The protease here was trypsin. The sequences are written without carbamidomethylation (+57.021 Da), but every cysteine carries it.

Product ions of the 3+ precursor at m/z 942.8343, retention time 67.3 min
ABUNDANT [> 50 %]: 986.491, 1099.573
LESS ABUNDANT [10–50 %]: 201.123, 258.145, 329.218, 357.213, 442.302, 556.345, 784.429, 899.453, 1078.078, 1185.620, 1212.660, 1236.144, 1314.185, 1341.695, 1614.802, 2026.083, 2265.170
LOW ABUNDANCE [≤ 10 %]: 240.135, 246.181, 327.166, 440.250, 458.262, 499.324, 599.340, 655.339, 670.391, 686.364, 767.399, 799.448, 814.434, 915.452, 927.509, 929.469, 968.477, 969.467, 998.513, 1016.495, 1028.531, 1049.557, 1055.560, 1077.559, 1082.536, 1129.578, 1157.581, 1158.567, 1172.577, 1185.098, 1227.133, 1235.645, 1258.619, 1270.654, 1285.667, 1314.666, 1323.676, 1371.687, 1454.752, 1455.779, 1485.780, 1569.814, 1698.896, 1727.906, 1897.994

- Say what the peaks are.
  246.181 → y2 +VK
442.302 → y4 +PV
499.324 → y5 +G
556.345 → y6 +G
670.391 → y7 +N
784.429 → y8 +N
899.453 → y9 +D
986.491 → y10 +S
1099.573 → y11 +L
1212.660 → y12 +I
1341.695 → y13 +E
1569.814 → y15 +DI
2026.083 → y20
1235.645 → y25++
201.123 → b2 +SL
258.145 → b3 +G
357.213 → b4 +V
458.262 → b5 +T
929.469 → b11
1016.495 → b12 +S
1129.578 → b13 +L
1485.780 → b16 +KDI
1727.906 → b18 +EI
767.399 → y8-NH3
968.477 → y10-H2O
969.467 → y10-NH3
1082.536 → y11-NH3
1323.676 → y13-H2O
2265.170 → y23-NH3
1227.133 → y25-NH3++
240.135 → b3-H2O
440.250 → b5-H2O
655.339 → b7-H2O
329.218 → a4

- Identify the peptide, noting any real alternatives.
  SLGVTSQGAGASLKDIEILSDNNGGPVVK 99%

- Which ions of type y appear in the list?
  y2, y4, y5, y6, y7, y8, y9, y10, y11, y12, y13, y15, y20 and y25.